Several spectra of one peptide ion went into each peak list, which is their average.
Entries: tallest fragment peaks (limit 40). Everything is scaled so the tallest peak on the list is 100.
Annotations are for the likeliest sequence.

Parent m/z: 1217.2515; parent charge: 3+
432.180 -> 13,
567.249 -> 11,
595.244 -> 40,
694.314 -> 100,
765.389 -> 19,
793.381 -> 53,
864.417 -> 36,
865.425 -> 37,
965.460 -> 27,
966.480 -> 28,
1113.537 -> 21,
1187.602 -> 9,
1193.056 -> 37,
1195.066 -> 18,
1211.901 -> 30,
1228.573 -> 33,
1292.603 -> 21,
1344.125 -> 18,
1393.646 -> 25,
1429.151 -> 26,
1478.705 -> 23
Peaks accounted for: y_11 1187.60; y_21 2+ 1193.06; y_22 2+ 1228.57; y_23 2+ 1292.60; y_25 2+ 1393.65; y_26 2+ 1429.15; y_27 2+ 1478.71; b_4 432.18; b_5 595.24; b_6 694.31; b_7 793.38; b_8 864.42; b_9 965.46; a_5 567.25; a_7 765.39; b_8 iso1 865.43
Candidates, best first: {"SC[Carbamidomethyl]LAYVVATTQAC[Carbamidomethyl]PYDGYLVTEADSKPLVESNK": "90%"}
Formula: C159H249N39O55S2 | Calculated monoisotopic mass: 3648.7328 Da | Explained intensity: 82% | Bond coverage: 10 of 32 | Residues whose order the peaks leave open: S1-A4, C13-E22, A23-K33

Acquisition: The origin of the sample is Zea mays. Fragmentation type: CID.